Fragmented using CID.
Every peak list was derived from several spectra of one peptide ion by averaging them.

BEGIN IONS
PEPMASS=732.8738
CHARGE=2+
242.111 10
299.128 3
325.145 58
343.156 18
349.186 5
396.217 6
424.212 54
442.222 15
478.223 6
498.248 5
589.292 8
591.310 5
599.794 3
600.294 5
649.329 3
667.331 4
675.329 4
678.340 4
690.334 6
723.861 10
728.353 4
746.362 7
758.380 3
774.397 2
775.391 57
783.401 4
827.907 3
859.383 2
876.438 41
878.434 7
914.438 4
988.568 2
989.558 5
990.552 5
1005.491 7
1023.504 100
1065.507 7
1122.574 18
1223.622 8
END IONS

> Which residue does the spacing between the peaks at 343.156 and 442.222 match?
The gap comes to 99.066. The residue that fits is valine (V), residue mass 99.068.

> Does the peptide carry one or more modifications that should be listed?
Yes - acetylation on the N-terminus.

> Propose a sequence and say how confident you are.
(+42.01)-AQTVFTPSLEAMK (almost certain)

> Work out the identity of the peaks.
349.19,y3
478.22,y4
591.31,y5
678.34,y6
775.39,y7
876.44,y8
1023.50,y9
1122.57,y10
1223.62,y11
242.11,b2
343.16,b3
442.22,b4
589.29,b5
690.33,b6
1005.49,y9-H2O
667.33,y12-H2O²⁺
325.15,b3-H2O
424.21,b4-H2O
723.86,precursor-H2O²⁺
498.25,internal-PSLEA

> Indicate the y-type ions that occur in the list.
y3, y4, y5, y6, y7, y8, y9, y10 and y11.

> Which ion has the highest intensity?
Assignment for m/z 1023.504: y9, i.e. the last 9 residues (FTPSLEAMK), charge 1+.

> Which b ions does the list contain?
b2, b3, b4, b5 and b6.